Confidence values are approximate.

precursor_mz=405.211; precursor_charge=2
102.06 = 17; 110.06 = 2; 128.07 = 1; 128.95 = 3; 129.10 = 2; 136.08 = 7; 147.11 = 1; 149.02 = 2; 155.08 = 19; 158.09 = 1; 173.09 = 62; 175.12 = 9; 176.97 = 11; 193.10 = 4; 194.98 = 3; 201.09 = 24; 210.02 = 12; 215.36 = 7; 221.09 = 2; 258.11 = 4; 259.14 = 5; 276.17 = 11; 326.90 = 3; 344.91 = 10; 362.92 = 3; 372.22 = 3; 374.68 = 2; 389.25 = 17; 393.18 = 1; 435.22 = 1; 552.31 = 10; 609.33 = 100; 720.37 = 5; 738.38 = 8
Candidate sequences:
* AEGYLTR: near certain
PTMs: none
Monoisotopic mass: 808.4079 Da
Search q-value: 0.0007
Species: Synechocystis sp.
Order taken from the database: none
What each peak is: {"E immonium": 102.06, "Y immonium": 136.08, "y1-NH3": 158.09, "a2": 173.09, "y1": 175.12, "int. GY-CO": 193.10, "b2": 201.09, "int. GY": 221.09, "b3": 258.11, "y2-NH3": 259.14, "y2": 276.17, "y3-NH3": 372.22, "y3": 389.25, "int. GYLT": 435.22, "y4": 552.31, "y5": 609.33, "y6-H2O": 720.37, "y6": 738.38}

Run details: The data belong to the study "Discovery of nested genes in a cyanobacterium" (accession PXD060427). Sample from Synechocystis sp. PCC 6803. Conditions of this sample: strain: PCC 6803 wild type; material: cells; genotype: wild type carrying rhamnose-inducible FLAG-tagged protein plasmid; medium: CD medium, high-density cultivation; time: 24 h after rhamnose induction; extract: anti-FLAG co-immunoprecipitation eluate. Digested with trypsin. The instrument was Q Exactive HF. The peak lists were processed by MaxQuant, which moves fragments of known charge to their 1+ m/z.